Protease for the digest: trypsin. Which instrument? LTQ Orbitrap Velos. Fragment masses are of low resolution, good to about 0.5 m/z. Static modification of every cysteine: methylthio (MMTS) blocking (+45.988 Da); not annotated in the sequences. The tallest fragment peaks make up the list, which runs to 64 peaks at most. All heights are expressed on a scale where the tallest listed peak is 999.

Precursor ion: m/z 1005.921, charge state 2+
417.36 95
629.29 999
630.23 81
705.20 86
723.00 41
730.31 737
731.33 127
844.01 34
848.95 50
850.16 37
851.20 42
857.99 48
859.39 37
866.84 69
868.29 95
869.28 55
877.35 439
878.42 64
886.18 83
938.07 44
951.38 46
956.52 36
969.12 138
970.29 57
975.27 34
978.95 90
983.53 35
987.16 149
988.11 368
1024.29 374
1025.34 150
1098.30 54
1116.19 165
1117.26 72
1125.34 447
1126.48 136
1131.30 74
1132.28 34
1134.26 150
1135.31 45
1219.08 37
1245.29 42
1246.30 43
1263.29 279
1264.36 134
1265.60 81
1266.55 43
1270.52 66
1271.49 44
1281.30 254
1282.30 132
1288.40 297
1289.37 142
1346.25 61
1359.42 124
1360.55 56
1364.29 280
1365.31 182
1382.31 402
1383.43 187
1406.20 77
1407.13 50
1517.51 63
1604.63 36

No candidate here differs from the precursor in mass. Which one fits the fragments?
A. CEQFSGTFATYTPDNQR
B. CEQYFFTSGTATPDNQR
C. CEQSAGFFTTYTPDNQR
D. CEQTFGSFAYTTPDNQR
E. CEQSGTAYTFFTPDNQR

E; CEQSGTAYTFFTPDNQR. A count of matched b and y ions gives 7 for A, 7 for B, 8 for C, 7 for D and 17 for E.

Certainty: 0.99
Fragment assignments:
y5	629.29
y5 iso1	630.23
b7-H2O	705.20
b7	723.00
y6	730.31
y6 iso1	731.33
y15 2+	866.84
y7	877.35
y7 iso1	878.42
b8	886.18
b9-H2O	969.12
b9	987.16
y8	1024.29
y8 iso1	1025.34
b10-H2O	1116.19
y9	1125.34
y9 iso1	1126.48
b10	1134.26
b10 iso1	1135.31
b11-H2O	1263.29
b11-H2O iso1	1264.36
y10-H2O	1270.52
b11	1281.30
b11 iso1	1282.30
y10	1288.40
y10 iso1	1289.37
y11	1359.42
y11 iso1	1360.55
b12-H2O	1364.29
b12	1382.31
b12 iso1	1383.43
y13	1517.51
y14	1604.63